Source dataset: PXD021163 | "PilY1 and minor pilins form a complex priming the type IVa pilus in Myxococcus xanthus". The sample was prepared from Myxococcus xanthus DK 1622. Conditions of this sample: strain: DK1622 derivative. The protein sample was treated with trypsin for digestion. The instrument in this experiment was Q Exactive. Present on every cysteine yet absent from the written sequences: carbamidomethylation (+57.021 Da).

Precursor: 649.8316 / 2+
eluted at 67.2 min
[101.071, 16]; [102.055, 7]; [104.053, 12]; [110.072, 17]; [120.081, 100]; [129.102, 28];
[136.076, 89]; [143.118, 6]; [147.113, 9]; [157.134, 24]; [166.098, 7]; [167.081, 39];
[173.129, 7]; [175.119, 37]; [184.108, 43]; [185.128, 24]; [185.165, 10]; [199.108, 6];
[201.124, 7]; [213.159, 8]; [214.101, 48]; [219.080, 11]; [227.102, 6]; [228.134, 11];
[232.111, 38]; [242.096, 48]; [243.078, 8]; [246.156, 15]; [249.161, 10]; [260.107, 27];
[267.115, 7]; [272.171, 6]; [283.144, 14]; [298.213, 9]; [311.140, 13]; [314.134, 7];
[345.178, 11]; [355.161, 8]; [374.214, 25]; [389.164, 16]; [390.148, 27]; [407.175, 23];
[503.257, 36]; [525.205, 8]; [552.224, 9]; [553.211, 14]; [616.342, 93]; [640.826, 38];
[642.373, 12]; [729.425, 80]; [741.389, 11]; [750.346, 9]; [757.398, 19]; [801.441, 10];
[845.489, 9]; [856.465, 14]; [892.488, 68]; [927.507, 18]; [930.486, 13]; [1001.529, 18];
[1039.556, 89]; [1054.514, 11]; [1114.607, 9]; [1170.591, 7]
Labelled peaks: 120.081 = imm F; 616.342 = y5; 136.076 = imm Y; 1039.556 = y8; 729.425 = y6; 892.488 = y7; 242.096 = b2-H2O; 640.826 = parent-H2O 2+; 232.111 = a2; 175.119 = y1; 503.257 = y4; 260.107 = b2; 390.148 = b3-NH3; 374.214 = y3; 407.175 = b3; 101.071 = a1; 389.164 = b3-H2O; 246.156 = y2; 283.144 = FY-CO internal; 553.211 = b4-NH3; 311.140 = FY internal; 104.053 = imm M; 552.224 = b4-H2O; 243.078 = b2-NH3; 1170.591 = y9; 102.055 = imm E
Rank 1: QMFYIIEQAR (confidence 99%)
Modifications: none
Molecular formula: C59H91N15O16S
Calculated mass: 1297.6489 Da
Intensity explained: 64%
Bonds covered: 9 of 9
Protein: Acyl-CoA dehydrogenase (MXAN_0422, Q1DF80)
Species: Myxococcus xanthus
Measured neutral mass: 1297.649 Da
Order not fixed by the main ion series: none